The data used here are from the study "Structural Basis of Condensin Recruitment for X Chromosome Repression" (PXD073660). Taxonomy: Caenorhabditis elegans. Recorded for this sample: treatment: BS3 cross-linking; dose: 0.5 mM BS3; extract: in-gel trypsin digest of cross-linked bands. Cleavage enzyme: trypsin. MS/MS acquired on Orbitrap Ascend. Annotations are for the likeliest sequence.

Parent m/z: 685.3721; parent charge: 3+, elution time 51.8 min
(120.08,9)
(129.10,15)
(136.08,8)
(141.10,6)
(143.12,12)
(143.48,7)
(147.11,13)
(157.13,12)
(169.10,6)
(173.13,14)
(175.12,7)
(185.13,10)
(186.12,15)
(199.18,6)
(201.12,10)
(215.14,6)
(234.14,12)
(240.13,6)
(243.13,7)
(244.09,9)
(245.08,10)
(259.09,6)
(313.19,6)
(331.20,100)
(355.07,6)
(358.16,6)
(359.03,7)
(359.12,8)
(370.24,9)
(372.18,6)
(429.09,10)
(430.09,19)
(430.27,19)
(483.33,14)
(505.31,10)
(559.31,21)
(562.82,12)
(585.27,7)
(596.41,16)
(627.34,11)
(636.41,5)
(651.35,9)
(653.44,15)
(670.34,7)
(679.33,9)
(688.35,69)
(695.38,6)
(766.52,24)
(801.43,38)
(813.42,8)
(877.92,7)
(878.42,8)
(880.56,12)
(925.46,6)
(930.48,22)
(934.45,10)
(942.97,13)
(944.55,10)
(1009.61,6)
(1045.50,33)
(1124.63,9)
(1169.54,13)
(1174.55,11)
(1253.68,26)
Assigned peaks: [(147.11, "y1 +K"), (234.14, "y2 +S"), (331.20, "y3 +P"), (430.27, "y4 +V"), (559.31, "y5 +E"), (688.35, "y6 +E"), (801.43, "y7 +I"), (930.48, "y8 +E"), (1045.50, "y9 +D"), (1174.55, "y10 +E"), (185.13, "b2 +IA"), (370.24, "b3 +K[Carbamidomethyl]"), (483.33, "b4 +I"), (596.41, "b5 +L"), (653.44, "b6 +G"), (766.52, "b7 +L"), (880.56, "b8 +N"), (1009.61, "b9 +E"), (505.31, "b9++"), (1124.63, "b10 +D"), (562.82, "b10++"), (1253.68, "b11 +E"), (627.34, "b11++"), (129.10, "y1-H2O"), (313.19, "y3-H2O"), (670.34, "y6-H2O"), (636.41, "b6-NH3"), (157.13, "a2"), (215.14, "int EI-CO"), (243.13, "int EI"), (244.09, "int NE"), (245.08, "int ED"), (259.09, "int EE"), (358.16, "int DEI"), (359.12, "int NED"), (372.18, "int EIE")]
Putative peptide: IAK[Carbamidomethyl]ILGLNEDEIEEVPSK 60%; or [Carbamidomethyl]-IAKILGLNEDEIEEVPSK 15%
Too few site-determining ions to place the modification firmly.
Observed mass: 2053.094 Da